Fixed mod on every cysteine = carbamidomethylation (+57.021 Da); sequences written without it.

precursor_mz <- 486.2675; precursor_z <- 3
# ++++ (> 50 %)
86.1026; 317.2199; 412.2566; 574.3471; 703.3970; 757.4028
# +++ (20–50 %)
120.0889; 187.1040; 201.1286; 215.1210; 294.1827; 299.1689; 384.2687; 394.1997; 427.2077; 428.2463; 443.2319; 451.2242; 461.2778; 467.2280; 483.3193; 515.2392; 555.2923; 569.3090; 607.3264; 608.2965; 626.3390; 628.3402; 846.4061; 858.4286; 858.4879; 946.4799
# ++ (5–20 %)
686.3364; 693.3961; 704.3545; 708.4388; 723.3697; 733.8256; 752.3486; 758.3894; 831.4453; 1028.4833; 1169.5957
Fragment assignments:
* 317.22 = y3 +LGK
* 574.35 = y6 +GSL
* 703.40 = y7 +E
* 831.45 = y8 +Q
* 946.48 = y9 +D
* 693.40 = y13^2
* 299.17 = b3 +ALN
* 412.26 = b4 +I
* 626.34 = b6 +VD
* 187.10 = y2-NH3
* 628.34 = y12-NH3^2
Best candidate: ALNIVDQEGSLLGK
Reliability: firm
Other contenders: none in contention
Bonds covered: 8 of 13
Source protein: SURP and G-patch domain-containing protein 2 (SUGP2, Q8IX01)
Position in protein: 215-228
Protein's organism: Homo sapiens
Observed mass: 1455.781 Da
Residues the ladder does not order: L2-N3, G9-L11, L12-K14

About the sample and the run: The material is from Homo sapiens. Conditions of this sample: strain: induced pluripotent stem cell line 606A1, passage 46; material: cell lysate. Protein digestion was performed with trypsin. Acquisition instrument: TripleTOF 5600.